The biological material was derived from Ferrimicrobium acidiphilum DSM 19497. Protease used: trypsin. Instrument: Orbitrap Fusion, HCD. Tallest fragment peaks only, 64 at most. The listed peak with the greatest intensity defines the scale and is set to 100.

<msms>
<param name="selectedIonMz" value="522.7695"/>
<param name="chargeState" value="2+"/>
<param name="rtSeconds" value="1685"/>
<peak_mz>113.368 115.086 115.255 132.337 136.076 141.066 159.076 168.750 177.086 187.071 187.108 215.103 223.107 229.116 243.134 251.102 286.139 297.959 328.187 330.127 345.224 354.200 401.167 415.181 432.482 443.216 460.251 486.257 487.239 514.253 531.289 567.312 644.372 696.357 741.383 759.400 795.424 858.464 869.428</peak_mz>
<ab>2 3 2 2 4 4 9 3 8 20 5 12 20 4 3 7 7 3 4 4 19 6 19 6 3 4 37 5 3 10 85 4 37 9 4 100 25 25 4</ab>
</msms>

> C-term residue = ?
R (arginine).

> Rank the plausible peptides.
ADVDLAN[Deamidated]GLR
Estimated confidence: 0.99

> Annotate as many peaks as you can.
- a2, 159.076
- b2, 187.071
- int DV-CO, 187.108
- int DV, 215.103
- int DL, 229.116
- b3, 286.139
- int VDL, 328.187
- int DVD, 330.127
- y3, 345.224
- b4, 401.167
- int DLAN[Deamidated], 415.181
- int DVDL, 443.216
- y4, 460.251
- a5, 486.257
- b5, 514.253
- y5, 531.289
- y6, 644.372
- y7-H2O, 741.383
- y7, 759.400
- y8, 858.464

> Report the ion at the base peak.
m/z 759.400 is due to y7, that is, the last 7 residues (DLANGLR), charge 1+.

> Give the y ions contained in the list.
y3, y4, y5, y6, y7 and y8.

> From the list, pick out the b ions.
b2, b3, b4 and b5.